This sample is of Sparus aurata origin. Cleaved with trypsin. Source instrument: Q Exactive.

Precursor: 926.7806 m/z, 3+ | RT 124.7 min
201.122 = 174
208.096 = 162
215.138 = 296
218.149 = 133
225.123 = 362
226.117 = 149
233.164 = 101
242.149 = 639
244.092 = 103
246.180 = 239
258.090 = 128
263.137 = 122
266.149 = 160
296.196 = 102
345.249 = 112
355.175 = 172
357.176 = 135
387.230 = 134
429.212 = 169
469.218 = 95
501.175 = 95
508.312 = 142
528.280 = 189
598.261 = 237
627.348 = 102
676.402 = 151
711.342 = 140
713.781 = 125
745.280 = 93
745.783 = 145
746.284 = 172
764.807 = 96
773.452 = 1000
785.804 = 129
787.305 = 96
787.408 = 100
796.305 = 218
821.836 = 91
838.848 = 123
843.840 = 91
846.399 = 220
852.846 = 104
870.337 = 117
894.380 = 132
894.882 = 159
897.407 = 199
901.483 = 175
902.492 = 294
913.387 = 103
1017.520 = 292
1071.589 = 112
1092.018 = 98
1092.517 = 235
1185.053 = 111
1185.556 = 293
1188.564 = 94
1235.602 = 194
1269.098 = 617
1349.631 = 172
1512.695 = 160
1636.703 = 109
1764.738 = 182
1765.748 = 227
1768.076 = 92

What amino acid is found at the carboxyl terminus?
The residue is lysine (K).

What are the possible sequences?
LQPAWNELADKYNSMDEPPAYVVK (90%)

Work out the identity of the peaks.
* 246.180 = y2
* 345.249 = y3
* 508.312 = y4
* 676.402 = y6
* 773.452 = y7
* 387.230 = y7^2
* 902.492 = y8
* 1017.520 = y9
* 1235.602 = y11
* 1349.631 = y12
* 1512.695 = y13
* 1092.018 = y19^2
* 1185.053 = y20^2
* 1269.098 = y22^2
* 846.399 = y22^3
* 242.149 = b2
* 225.123 = b2-17
* 226.117 = int. QP
* 244.092 = int. NE
* 263.137 = int. YV
* 266.149 = int. PPA
* 355.175 = int. PAW
* 357.176 = int. NEL
* 429.212 = int. PPAY
* 469.218 = int. PAWN
* 528.280 = int. PPAYV
* 598.261 = int. PAWNE
* 627.348 = int. PPAYVV
* 711.342 = int. PAWNEL
* 1092.517 = y19^2 13C
* 1185.556 = y20^2 13C